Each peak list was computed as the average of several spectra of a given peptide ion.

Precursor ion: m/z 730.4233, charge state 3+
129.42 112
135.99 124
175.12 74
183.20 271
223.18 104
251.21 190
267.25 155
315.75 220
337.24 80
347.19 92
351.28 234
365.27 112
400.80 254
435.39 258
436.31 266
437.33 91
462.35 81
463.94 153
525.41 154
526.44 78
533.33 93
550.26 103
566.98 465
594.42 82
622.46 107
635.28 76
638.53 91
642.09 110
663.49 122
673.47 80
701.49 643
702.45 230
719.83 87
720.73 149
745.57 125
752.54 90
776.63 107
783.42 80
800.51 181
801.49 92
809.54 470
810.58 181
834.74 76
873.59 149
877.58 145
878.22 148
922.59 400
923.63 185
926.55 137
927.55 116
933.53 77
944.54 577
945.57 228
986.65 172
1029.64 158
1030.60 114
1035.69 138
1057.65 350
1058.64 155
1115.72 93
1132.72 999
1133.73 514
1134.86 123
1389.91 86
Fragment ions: y4 525.41; y5 +L 638.53; y6 +N 752.54; y7 +G 809.54; y8 +I 922.59; y9 +L 1035.69; y10 +P 1132.72; y10++ 566.98; y13 +SGL 1389.91; y17++ 877.58; b2 +HL 251.21; b3 +N 365.27; b3++ 183.20; b4 +A 436.31; b5 +P 533.33; b5++ 267.25; b6++ +P 315.75; b7 +A 701.49; b7++ 351.28; b8 +V 800.51; b8++ 400.80; b10 +SG 944.54; b11 +L 1057.65; b15++ 719.83; b16++ +N 776.63; y10-NH3 1115.72; b3-H2O 347.19; b8-NH3 783.42; b10-H2O 926.55; a2 223.18; a3 337.24; a7 673.47; b4 13C 437.33; b7 13C 702.45; b8 13C 801.49; y7 13C 810.58; y8 13C 923.63; b10 13C 945.57; b11 13C 1058.64; y10 13C 1133.73
Peptide call: HLNAPPAVSGLPLIGNLHQLK
Assignment confidence: 0.99
Theoretical neutral mass: 2188.2481 Da | Intensity explained: 76% | Order taken from the database: H1-L2, S9-G10, H18-K21

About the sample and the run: The sample originates from Zea mays. The technique used to fragment the peptides was HCD. Fragment masses are of low resolution, good to about 0.5 m/z.